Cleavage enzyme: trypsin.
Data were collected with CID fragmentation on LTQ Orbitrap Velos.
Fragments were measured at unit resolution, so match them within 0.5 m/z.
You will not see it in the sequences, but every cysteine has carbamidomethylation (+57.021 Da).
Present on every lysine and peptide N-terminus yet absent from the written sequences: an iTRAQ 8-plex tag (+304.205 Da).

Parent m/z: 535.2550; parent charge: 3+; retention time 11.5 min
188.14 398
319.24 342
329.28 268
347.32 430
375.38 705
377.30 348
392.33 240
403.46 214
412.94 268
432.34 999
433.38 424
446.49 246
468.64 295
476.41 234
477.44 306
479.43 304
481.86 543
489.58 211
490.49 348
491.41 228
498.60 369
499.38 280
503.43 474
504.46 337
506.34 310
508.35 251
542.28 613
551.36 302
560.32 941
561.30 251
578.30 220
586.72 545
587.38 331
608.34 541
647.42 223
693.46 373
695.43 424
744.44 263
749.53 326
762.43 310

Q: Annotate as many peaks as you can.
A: y3 = 375.38, b1 = 392.33, y4 = 432.34, y9-18^2 = 446.49, b2 or b6^2 = 479.43, y10^2 = 498.60, y5 = 503.43, b8^2 = 551.36, y6 = 560.32, y6+i = 561.30, b9^2 = 586.72, b3 = 608.34, y7 = 647.42, b4 = 695.43, y8-18 = 744.44, y8 = 762.43

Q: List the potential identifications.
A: SSESM[Oxidation]DSGAGSIR
How sure: almost certain

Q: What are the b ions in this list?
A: b1, b3, b4, b8 and b9.

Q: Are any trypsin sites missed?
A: Count: 0.

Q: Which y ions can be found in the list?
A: y3, y4, y5, y6, y7, y8 and y10.